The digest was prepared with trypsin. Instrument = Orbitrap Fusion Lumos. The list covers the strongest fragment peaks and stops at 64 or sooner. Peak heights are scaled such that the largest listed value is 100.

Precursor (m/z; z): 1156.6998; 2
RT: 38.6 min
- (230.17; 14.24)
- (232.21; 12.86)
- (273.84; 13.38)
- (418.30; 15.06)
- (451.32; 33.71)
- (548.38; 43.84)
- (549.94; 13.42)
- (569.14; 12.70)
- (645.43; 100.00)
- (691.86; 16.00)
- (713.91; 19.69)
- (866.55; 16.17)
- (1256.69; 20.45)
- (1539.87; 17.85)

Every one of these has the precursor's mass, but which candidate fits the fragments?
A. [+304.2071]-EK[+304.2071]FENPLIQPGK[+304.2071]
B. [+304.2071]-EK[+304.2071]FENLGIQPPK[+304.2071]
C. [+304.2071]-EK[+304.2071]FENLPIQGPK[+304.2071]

B fits best. Looking at matched b and y ions, we get 3 for A, 7 for B and 4 for C.

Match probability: 0.99
Fragment assignments:
- y1, 451.32
- y2, 548.38
- y3, 645.43
- b7(2+), 713.91
- b2, 866.55
- b5, 1256.69
- b8, 1539.87